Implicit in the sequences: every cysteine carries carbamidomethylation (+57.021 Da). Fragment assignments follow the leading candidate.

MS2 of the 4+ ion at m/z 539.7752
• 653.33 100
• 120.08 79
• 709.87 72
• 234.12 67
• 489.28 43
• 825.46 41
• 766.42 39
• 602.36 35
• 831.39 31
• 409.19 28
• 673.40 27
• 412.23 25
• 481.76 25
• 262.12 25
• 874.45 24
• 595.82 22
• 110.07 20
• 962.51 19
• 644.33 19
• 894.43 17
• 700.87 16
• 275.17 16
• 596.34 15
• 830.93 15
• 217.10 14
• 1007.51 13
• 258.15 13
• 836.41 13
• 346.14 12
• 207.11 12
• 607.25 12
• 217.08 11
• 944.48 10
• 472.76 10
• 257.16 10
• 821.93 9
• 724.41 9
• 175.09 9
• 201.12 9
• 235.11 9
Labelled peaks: y(11)^2 (653.33), imm. F (120.08), y(12)^2 (709.87), a(2) (234.12), y(7) (825.46), y(13)^2 (766.42), b(3) (409.19), y(3) (412.23), y(8)^2 (481.76), b(2) (262.12), y(15)^2 (874.45), y(10)^2 (595.82), imm. H (110.07), y(8) (962.51), y(11)-H2O^2 (644.33), y(12)-H2O^2 (700.87), y(2) (275.17), y(14)^2 (830.93), int FS-H2O (217.10), y(2)-NH3 (258.15), int FS-CO (207.11), b(5)-H2O (607.25), int SE (217.08), y(8)-H2O^2 (472.76), y(2)-H2O (257.16), y(14)-H2O^2 (821.93), y(6) (724.41), int FS (235.11)
Proposed sequence: NFFSELLDDLHTQAIHQK (near certain)
Modified residues: none; Monoisotopic mass: 2155.0698 Da; Error: +0.9 ppm; Matched intensity: 76%; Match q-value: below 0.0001; Measured neutral mass: 2155.072 Da; Order not fixed by the main ion series: N1-F2, D9-L10, Q13-I15, Q17-K18

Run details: The sample analysed here came from Toxoplasma gondii ME49. Experimental condition: strain: ME49; extract: in-gel tryptic digest. The proteins had been digested by trypsin. The data come from Orbitrap Eclipse.